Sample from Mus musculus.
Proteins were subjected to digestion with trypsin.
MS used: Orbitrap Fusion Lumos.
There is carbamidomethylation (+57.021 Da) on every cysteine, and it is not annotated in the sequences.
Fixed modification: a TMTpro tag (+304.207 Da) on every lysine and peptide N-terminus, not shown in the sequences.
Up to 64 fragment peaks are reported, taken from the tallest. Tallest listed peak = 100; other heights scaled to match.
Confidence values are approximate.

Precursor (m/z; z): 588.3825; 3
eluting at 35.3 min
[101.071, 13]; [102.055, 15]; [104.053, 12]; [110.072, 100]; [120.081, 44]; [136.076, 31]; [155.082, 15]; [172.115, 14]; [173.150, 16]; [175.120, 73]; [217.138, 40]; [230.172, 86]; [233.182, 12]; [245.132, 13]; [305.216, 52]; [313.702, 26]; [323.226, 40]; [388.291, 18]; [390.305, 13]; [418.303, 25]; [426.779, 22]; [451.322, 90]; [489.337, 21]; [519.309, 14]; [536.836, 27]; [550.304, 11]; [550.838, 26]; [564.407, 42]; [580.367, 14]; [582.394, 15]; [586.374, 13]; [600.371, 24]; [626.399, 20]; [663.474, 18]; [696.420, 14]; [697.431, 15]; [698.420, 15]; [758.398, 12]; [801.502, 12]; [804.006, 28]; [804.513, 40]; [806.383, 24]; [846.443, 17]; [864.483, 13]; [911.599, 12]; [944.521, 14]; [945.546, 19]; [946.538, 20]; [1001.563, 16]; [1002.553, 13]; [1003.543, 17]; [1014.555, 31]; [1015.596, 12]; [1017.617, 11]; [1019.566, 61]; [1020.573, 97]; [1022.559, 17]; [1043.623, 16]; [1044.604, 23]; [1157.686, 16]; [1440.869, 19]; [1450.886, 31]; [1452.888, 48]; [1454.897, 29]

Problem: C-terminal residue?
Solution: Lysine (K).

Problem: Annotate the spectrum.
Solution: immonium F (120.081), whole tag (305.216), b(2)^2+ (426.779), y(1) (451.322), b(4)^2+ (550.838), y(2) (564.407), b(5)^2+ (600.371), y(3) (663.474), y(5) (911.599)

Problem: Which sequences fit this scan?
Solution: KDTFVLK - 95%